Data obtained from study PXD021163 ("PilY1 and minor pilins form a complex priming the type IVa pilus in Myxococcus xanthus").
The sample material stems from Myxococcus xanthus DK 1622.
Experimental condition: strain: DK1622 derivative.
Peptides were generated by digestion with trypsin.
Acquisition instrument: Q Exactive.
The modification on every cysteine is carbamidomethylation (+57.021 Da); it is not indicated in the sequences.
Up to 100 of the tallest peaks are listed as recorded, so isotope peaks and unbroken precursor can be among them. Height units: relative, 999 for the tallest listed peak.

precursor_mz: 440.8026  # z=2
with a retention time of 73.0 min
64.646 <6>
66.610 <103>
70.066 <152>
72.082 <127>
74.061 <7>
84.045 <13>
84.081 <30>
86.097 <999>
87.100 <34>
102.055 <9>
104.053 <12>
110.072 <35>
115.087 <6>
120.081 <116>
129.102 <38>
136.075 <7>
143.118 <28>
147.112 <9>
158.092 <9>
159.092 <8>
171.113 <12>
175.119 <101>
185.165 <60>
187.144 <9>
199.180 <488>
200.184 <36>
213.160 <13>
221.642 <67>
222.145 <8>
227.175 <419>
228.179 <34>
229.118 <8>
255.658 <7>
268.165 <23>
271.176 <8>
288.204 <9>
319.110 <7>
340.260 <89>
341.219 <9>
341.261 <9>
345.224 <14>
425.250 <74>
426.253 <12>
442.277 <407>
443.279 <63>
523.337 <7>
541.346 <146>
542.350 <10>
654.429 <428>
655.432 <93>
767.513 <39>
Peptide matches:
  LLLVPGLR - high
Modified residues: none
Elemental formula: C42H77N11O9
Calculated monoisotopic mass: 879.5906 Da
Precursor mass error: +0.1 ppm
Bond coverage: 7 of 7
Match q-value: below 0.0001
From protein: TonB family protein (MXAN_0856, Q1DE06)
Protein positions: 580-587
Precursor neutral mass: 879.591 Da
Residues the ladder does not order: none
Fragment assignments: 70.066 (imm P) | 72.082 (imm V) | 86.097 (imm L/I) | 87.100 (imm L/I 13C) | 143.118 (int GL-CO) | 158.092 (y1-NH3) | 171.113 (int GL) | 175.119 (y1) | 185.165 (int LV-CO) | 199.180 (a2) | 200.184 (a2 13C) | 213.160 (int LV) | 221.642 (y4++) | 222.145 (y4++ 13C) | 227.175 (b2) | 228.179 (b2 13C) | 268.165 (int PGL) | 271.176 (y5++) | 288.204 (y2) | 340.260 (b3) | 341.261 (b3 13C) | 345.224 (y3) | 425.250 (y4-NH3) | 426.253 (y4-NH3 13C) | 541.346 (y5) | 542.350 (y5 13C) | 654.429 (y6) | 655.432 (y6 13C) | 767.513 (y7)